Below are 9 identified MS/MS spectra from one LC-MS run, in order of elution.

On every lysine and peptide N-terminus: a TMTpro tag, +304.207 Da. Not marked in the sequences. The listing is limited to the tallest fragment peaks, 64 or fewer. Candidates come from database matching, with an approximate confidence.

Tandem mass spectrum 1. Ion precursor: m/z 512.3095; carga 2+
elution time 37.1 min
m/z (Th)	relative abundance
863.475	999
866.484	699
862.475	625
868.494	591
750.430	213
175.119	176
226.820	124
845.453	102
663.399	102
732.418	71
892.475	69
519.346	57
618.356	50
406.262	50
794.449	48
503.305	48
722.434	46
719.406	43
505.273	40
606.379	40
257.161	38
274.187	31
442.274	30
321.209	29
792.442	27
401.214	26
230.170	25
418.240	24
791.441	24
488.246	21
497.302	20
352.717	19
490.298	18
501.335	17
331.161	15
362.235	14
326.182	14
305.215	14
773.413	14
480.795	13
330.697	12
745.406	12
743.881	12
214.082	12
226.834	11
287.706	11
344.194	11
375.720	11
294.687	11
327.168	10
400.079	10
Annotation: {"y1 +R": 175.119, "y2 +V": 274.187, "y4 +GS": 418.240, "y5 +S": 505.273, "y6 +L": 618.356, "b1 +T": 406.262, "b2 +L": 519.346, "b3 +S": 606.379, "b4 +G": 663.399, "b5 +S": 750.430, "y2-NH3": 257.161, "y3-NH3": 344.194, "y4-NH3": 401.214, "y5-NH3": 488.246, "b2-H2O": 501.335, "b5-H2O": 732.418, "a5": 722.434, "precursor-H2O++": 503.305, "internal SGSV": 331.161, "cleaved tag": 305.215}
Assignment: TLSGSVR (prob. 99%)

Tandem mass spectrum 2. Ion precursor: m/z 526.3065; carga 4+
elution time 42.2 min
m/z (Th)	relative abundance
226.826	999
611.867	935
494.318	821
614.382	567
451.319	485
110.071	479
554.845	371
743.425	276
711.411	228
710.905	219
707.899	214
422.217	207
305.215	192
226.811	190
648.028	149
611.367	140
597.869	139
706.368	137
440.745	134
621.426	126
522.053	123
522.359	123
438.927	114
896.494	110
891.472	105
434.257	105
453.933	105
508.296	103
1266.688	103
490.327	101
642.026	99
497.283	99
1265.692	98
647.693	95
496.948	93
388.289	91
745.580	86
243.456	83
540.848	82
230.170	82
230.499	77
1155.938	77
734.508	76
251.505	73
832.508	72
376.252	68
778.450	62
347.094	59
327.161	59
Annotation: {"y1 +K": 451.319, "y2 +Y": 614.382, "y3 +E": 743.425, "y4++ +H": 440.745, "b1 +E": 434.257, "b3++ +LK": 490.327, "b4++ +E": 554.845, "b5++ +N": 611.867, "b6+++ +H": 453.933, "b7+++ +E": 496.948, "precursor-NH3++++": 522.053, "imm(H)": 110.071, "cleaved tag": 305.215, "b7+++ 13C": 497.283}
Assignment: ELKENHEYK (prob. 99%)

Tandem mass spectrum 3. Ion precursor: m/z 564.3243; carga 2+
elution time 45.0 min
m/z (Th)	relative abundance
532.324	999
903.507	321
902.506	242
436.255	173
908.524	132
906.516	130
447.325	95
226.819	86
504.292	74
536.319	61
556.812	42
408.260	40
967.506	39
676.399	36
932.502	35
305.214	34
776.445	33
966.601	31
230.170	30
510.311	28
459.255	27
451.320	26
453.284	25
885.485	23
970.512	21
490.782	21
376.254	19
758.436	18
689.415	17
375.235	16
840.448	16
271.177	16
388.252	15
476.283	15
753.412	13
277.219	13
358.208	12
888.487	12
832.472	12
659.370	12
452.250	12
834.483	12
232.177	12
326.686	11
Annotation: {"y3 +SLR": 375.235, "y4 +T": 476.283, "y6 +IS": 676.399, "b1 +M(ox)": 452.250, "b4 +IST": 753.412, "b5 +S": 840.448, "y2-NH3": 271.177, "y3-NH3": 358.208, "y4-NH3": 459.255, "y6-NH3": 659.370, "b4-CH4SO": 689.415, "b5-CH4SO": 776.445, "precursor-CH4SO++": 532.324, "cleaved tag": 305.214}
Assignment: M(ox)ISTSLR (prob. 90%)

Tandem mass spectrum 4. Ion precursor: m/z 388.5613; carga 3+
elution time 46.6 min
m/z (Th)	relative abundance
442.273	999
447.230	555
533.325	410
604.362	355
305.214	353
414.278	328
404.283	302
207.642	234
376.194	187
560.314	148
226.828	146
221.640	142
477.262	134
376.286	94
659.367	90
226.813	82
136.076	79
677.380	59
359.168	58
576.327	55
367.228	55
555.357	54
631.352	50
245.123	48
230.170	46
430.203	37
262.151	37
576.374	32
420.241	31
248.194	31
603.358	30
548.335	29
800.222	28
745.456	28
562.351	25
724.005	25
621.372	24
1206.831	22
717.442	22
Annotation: {"y2 +SR": 262.151, "y3 +N": 376.194, "y4 +A": 447.230, "y5 +L": 560.314, "y6 +A": 631.352, "b1 +V": 404.283, "b2 +E": 533.325, "b3 +A": 604.362, "b4 +L": 717.442, "y2-NH3": 245.123, "y3-NH3": 359.168, "y4-NH3": 430.203, "a1": 376.286, "cleaved tag": 305.214}
Assignment: VEALANSR (prob. 99%)

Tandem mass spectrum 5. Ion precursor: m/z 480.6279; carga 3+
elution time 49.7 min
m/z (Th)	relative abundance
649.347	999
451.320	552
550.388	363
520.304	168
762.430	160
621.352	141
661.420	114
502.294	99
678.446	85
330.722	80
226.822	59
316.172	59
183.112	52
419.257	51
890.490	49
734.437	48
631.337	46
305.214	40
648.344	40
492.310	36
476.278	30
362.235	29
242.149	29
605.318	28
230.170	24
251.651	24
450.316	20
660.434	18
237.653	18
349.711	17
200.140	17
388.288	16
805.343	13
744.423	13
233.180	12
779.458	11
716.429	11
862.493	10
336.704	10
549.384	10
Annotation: {"y1 +K": 451.320, "y2 +V": 550.388, "y3 +Q": 678.446, "b1 +G": 362.235, "b2 +G": 419.257, "b3 +T": 520.304, "b4 +E": 649.347, "b5 +I": 762.430, "b6 +Q": 890.490, "y3-H2O": 660.434, "y3-NH3": 661.420, "b3-H2O": 502.294, "b4-H2O": 631.337, "b5-H2O": 744.423, "a3": 492.310, "a4": 621.352, "a5": 734.437, "a6": 862.493, "internal IQ": 242.149, "cleaved tag": 305.214}
Assignment: GGTEIQVK (prob. 99%)

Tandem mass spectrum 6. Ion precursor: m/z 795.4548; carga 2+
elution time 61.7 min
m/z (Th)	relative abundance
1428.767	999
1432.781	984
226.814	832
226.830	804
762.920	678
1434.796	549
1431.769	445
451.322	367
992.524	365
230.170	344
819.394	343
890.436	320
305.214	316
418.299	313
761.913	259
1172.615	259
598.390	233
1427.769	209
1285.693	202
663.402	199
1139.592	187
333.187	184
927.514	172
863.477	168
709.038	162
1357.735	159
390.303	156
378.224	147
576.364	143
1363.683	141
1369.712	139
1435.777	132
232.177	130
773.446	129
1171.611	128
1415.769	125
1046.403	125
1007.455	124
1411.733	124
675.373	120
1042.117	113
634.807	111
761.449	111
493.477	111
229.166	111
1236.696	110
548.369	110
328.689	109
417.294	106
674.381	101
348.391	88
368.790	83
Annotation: {"y1 +K": 451.322, "y2 +F": 598.390, "y5 +AEE": 927.514, "y8 +GTS": 1172.615, "b1 +L": 418.299, "b3 +GT": 576.364, "b4 +S": 663.402, "b6 +AE": 863.477, "b7 +E": 992.524, "b8 +F": 1139.592, "a1": 390.303, "a3": 548.369, "cleaved tag": 305.214}
Assignment: LGTSAEEFK (prob. 99%)

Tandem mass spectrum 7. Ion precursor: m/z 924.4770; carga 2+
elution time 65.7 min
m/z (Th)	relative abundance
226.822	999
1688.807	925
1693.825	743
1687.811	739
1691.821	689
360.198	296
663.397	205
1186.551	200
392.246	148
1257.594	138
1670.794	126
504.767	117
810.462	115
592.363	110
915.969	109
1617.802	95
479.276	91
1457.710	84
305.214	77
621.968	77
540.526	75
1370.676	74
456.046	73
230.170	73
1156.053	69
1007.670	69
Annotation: {"y3 +GQR": 360.198, "b1 +S": 392.246, "b2 +S": 479.276, "b3 +L": 592.363, "b4 +A": 663.397, "b5 +F": 810.462, "precursor-NH3++": 915.969, "cleaved tag": 305.214}
Assignment: SSLAFDTVYAEGQR (prob. 90%)

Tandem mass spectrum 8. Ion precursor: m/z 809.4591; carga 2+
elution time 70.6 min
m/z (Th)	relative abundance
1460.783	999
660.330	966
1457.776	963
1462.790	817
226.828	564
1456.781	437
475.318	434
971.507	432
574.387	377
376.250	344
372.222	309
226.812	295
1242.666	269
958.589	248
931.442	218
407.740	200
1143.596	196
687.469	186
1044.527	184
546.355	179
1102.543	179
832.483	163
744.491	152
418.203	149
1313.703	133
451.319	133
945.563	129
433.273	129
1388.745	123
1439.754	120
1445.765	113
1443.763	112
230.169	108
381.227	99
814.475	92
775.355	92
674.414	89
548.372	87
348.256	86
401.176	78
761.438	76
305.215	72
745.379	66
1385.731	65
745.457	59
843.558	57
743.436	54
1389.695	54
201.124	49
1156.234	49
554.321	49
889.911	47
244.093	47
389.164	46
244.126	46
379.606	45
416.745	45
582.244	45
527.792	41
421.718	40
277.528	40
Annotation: {"y3 +NER": 418.203, "y5 +IE": 660.330, "y6 +D": 775.355, "y8 +GV": 931.442, "y9 +L": 1044.527, "y10 +V": 1143.596, "y11 +V": 1242.666, "b1 +A": 376.250, "b2 +V": 475.318, "b3 +V": 574.387, "b4 +L": 687.469, "b5 +G": 744.491, "b6 +V": 843.558, "b7 +D": 958.589, "y3-NH3": 401.176, "a1": 348.256, "cleaved tag": 305.215}
Assignment: AVVLGVDIENER (prob. 99%)

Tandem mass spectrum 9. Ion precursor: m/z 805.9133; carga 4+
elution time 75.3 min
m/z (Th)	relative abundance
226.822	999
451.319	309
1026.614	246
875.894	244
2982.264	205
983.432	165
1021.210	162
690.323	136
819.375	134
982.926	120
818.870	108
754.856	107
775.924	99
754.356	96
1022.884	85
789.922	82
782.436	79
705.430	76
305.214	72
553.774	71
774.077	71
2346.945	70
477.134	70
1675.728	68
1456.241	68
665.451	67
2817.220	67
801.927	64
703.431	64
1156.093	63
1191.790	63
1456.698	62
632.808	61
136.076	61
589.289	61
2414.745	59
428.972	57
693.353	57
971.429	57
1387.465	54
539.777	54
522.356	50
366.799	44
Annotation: {"y1 +K": 451.319, "y3 +TL": 665.451, "y6 +PTY": 1026.614, "b7++": 553.774, "b8++ +A": 589.289, "b9++ +S": 632.808, "b10++ +D": 690.323, "b11++ +Q": 754.356, "b12++ +E": 818.870, "b13++ +N": 875.894, "b15-H2O++": 982.926, "b15-NH3++": 983.432, "imm(Y)": 136.076, "cleaved tag": 305.214, "b11++ 13C": 754.856, "b12++ 13C": 819.375}
Assignment: LSHEDGYASDQENMTLVPTYTLK (prob. 90%)

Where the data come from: In terms of species, the sample is from Bdellovibrio bacteriovorus HD100. Experimental condition: strain: HD100 and K-12 MG1655; material: cell pellet; genotype: wild type; medium: Ca/HEPES buffer. Digestion enzyme: trypsin. Source instrument: Orbitrap Fusion Lumos.